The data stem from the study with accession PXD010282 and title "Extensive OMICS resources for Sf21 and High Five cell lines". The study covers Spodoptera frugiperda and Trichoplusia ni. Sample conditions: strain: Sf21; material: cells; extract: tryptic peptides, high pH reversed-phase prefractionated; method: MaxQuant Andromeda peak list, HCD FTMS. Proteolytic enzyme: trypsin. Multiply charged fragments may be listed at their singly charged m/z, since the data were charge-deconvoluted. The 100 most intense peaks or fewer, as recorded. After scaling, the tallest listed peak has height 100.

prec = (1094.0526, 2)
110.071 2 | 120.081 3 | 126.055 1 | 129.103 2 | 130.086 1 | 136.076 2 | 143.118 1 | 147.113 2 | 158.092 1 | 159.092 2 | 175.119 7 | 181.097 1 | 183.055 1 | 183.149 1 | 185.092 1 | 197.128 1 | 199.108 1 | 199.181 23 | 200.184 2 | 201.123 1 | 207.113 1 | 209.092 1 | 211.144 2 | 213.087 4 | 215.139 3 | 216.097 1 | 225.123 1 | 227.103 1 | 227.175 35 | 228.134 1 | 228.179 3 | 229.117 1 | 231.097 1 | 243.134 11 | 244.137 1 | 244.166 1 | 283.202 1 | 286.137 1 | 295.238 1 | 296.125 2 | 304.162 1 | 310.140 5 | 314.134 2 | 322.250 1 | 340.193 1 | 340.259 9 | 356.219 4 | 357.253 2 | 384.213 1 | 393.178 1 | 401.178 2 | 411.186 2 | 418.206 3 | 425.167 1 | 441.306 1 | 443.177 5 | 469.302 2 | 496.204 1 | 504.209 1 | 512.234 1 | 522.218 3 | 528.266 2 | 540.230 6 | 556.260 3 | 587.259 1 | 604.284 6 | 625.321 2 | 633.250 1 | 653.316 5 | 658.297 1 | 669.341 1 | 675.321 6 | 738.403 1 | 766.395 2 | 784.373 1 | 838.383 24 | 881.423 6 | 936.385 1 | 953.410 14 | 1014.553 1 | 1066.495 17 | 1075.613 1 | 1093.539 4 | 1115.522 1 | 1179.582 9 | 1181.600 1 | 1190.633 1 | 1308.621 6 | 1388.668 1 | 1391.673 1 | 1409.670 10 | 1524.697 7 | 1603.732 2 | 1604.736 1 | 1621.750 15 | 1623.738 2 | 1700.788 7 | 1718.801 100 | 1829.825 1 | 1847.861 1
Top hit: LILEPPDTEIIDYAWNER
Confidence in the match: almost certain
Molecular formula: C100H151N23O32 | Monoisotopic mass: 2186.0895 Da | Share of listed intensity explained: 86% | Backbone bonds with an ion: 16 of 17 | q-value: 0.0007 | Observed mass: 2186.091 Da | Stretches of unproven order: none
Labelled peaks: 136.076 [imm Y]; 158.092 [y1-NH3]; 159.092 [imm W]; 175.119 [y1]; 185.092 [internal-PD-CO]; 199.108 [internal-EP-CO]; 199.181 [a2]; 200.184 [a2 isotope]; 201.123 [internal-ID-CO]; 209.092 [internal-EP-H2O]; 213.087 [internal-PD]; 215.139 [internal-LE-CO]; 225.123 [internal-LE-H2O]; 227.103 [internal-EP]; 227.175 [b2]; 228.179 [b2 isotope]; 229.117 [internal-ID]; 231.097 [internal-TE]; 243.134 [internal-LE]; 244.137 [internal-LE isotope]; 296.125 [internal-PDT-H2O]; 304.162 [y2]; 310.140 [internal-PPD]; 314.134 [internal-PDT]; 322.250 [b3-H2O]; 340.259 [b3]; 356.219 [internal-ILE]; 401.178 [y3-NH3]; 411.186 [internal-PPDT]; 418.206 [y3]; 441.306 [a4]; 443.177 [internal-PDTE]; 469.302 [b4]; 540.230 [internal-PPDTE]; 556.260 [internal-PDTEI]; 587.259 [y4-NH3]; 604.284 [y4]; 653.316 [internal-PPDTEI]; 658.297 [y5-NH3]; 669.341 [internal-PDTEII]; 675.321 [y5]; 838.383 [y6]; 936.385 [y7-NH3]; 953.410 [y7]; 1066.495 [y8]; 1179.582 [y9]; 1308.621 [y10]; 1409.670 [y11]; 1524.697 [y12]; 1603.732 [y13-H2O]; 1604.736 [y13-H2O isotope]; 1621.750 [y13]; 1700.788 [y14-H2O]; 1718.801 [y14]; 1829.825 [y15-H2O]